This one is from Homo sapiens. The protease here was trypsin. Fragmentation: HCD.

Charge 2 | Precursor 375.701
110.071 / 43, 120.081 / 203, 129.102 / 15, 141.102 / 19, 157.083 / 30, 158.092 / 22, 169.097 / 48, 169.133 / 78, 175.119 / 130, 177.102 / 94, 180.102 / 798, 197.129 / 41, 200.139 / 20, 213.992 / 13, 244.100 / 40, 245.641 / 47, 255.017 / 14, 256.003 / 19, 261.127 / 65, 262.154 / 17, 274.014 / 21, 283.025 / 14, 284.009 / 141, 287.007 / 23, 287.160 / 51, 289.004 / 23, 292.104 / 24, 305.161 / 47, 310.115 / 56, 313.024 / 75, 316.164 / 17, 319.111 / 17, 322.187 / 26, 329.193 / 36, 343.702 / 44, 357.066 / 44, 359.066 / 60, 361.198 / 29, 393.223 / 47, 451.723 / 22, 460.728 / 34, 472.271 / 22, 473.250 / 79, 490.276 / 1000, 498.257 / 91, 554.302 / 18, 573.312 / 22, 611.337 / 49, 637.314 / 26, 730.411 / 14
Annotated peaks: y1 at 175.119, y2 at 322.187, y3 at 393.223, y4 at 490.276, y4²⁺ at 245.641, y5 at 637.314, b2 at 261.127, y1-NH3 at 158.092, y2-NH3 at 305.161, y4-NH3 at 473.250, y5-CH4SO at 573.312, b2-CH4SO at 197.129, p-CH4SO²⁺ at 343.702, int(PA-CO) at 141.102, int(PA) at 169.097, int(PAF) at 316.164, immonium F at 120.081
Interpretation: LM[+15.9949]PAFR
ID confidence: 99%
Modified residues: oxidation on M2
Calculated mass: 749.3894 Da
Share of listed intensity explained: 48%
Order not shown by the fragments: none